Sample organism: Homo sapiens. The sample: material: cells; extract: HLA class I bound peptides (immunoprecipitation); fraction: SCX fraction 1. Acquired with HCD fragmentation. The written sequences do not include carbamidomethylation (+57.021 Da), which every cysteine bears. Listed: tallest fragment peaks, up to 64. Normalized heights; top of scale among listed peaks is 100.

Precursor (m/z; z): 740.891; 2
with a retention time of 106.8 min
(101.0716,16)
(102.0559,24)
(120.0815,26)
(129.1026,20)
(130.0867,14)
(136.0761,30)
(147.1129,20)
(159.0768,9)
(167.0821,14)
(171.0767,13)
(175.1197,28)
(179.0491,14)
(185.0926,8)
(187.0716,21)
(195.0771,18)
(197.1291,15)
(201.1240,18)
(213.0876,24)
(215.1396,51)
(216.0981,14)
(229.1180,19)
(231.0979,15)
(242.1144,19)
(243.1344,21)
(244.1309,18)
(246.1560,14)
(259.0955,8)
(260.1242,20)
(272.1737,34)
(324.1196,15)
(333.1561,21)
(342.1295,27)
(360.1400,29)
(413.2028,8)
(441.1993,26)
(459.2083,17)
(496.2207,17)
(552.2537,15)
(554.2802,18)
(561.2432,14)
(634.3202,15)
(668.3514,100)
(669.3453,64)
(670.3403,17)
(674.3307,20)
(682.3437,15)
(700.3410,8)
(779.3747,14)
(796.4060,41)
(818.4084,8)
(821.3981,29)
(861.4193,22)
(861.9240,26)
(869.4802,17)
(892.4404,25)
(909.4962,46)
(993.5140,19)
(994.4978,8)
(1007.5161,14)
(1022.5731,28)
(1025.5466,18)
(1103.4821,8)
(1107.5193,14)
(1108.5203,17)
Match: Q[Deamidated]TEVLLQPNPNAR
Confidence in the match: secure
Mods: deamidation on Q1; Formula: C63H105N19O22; Theoretical neutral mass: 1479.7682 Da; Intensity explained: 34%; Bond coverage: 8 of 12; Species: Homo sapiens; Order not shown by the fragments: Q1-T2, P8-N11
Ion assignments:
y1+: 175.1197
y2+: 246.1560
y6+: 668.3514
y7+: 796.4060
y8+: 909.4962
y9+: 1022.5731
b2+: 231.0979
b3+: 360.1400
b4+: 459.2083
y7-NH3+: 779.3747
b2-H2O+: 213.0876
b3-H2O+: 342.1295
b4-H2O+: 441.1993
b5-H2O+: 554.2802
a1+: 102.0559
immonium Q: 101.0716